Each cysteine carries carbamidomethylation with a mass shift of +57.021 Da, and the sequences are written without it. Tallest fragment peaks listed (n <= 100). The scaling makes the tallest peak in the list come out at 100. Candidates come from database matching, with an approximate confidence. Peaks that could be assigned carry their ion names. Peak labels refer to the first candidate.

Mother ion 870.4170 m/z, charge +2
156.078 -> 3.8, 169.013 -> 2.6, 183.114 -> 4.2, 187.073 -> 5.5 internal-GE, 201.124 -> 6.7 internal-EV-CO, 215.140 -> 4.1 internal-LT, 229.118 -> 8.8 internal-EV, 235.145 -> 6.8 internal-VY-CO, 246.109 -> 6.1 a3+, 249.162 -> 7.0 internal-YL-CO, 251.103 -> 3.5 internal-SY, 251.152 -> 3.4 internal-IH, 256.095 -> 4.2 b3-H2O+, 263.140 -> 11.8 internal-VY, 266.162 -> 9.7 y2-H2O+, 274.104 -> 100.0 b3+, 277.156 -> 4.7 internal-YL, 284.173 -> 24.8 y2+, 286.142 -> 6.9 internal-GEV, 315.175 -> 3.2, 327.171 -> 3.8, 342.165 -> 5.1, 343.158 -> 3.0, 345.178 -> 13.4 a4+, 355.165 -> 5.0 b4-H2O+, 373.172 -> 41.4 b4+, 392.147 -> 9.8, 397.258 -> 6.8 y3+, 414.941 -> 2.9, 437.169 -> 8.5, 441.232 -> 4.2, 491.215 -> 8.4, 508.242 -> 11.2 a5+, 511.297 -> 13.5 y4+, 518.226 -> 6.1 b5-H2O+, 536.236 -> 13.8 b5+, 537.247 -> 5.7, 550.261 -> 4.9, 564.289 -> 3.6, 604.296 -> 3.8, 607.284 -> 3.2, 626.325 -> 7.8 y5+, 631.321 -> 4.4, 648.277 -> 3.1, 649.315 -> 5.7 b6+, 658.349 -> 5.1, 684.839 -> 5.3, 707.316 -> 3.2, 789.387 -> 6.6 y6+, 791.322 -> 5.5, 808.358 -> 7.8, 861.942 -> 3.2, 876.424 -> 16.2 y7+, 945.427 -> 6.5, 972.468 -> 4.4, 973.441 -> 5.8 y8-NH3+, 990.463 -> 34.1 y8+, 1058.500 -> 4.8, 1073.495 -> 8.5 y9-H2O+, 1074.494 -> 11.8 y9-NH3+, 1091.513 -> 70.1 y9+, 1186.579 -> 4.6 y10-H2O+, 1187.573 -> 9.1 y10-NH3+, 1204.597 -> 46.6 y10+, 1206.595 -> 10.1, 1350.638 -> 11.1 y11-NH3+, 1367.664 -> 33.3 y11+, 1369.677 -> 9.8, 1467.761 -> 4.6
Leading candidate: SGEVYLTNSYDNIHK
ID confidence: 99%
Could also be: none in contention
Modifications: none; Chemical formula: C76H114N20O27; Error: +1.8 ppm; Share of listed intensity explained: 79%; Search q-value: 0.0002; Precursor neutral mass: 1738.819 Da; Order taken from the database: S1-E3, H14-K15

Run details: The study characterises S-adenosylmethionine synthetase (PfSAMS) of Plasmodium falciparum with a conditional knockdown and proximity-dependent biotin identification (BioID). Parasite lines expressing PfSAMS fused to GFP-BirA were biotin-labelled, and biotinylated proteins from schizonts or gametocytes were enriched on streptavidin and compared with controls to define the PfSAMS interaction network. Sample conditions: organism: Plasmodium falciparum; strain: NF54; extract: streptavidin pull-down of biotinylated proteins; method: nanoLC-MS/MS Orbitrap Exploris 480 DDA positive mode. Proteolysis: trypsin. Frag. method: HCD.